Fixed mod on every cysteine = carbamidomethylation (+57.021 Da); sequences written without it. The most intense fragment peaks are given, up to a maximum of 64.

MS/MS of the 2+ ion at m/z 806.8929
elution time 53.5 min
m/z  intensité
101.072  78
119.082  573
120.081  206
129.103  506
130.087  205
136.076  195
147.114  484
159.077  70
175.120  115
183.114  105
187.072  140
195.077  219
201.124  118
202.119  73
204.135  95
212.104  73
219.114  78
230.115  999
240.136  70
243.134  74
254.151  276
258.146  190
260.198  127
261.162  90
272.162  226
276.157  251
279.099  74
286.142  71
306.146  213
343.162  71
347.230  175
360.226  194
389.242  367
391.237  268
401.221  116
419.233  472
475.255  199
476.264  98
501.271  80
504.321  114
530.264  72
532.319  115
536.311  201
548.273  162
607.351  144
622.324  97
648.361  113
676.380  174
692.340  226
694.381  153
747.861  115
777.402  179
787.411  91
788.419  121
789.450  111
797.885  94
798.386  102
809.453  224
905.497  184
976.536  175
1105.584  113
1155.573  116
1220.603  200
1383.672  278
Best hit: TQYDEAKETAESLK (99%)
Precursor error: +5.2 ppm | Share of listed intensity explained: 40% | Backbone bonds with an ion: 10 of 13 | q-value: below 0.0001 | Measured neutral mass: 1611.771 Da | Residues the ladder does not order: T1-Q2, T9-E11
Assigned peaks: 230.115 (b2+), 129.103 (y1-H2O+), 147.114 (y1+), 1383.672 (y12+), 692.340 (y12++), 130.087 (y1-NH3+), 1220.603 (y11+), 136.076 (Y immonium), 905.497 (y8+), 777.402 (y7+), 347.230 (y3+), 976.536 (y9+), 260.198 (y2+), 747.861 (y13-NH3++), 1105.584 (y10+), 648.361 (y6+), 798.386 (prec-NH3++), 797.885 (prec-H2O++), 101.072 (Q immonium), 212.104 (b2-H2O+), 202.119 (a2+)

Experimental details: Derived from Candida albicans. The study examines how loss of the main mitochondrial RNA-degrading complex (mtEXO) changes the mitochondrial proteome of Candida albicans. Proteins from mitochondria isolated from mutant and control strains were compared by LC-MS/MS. Digestion enzyme: trypsin. Instrument: LTQ Orbitrap Elite (fragmentation by HCD).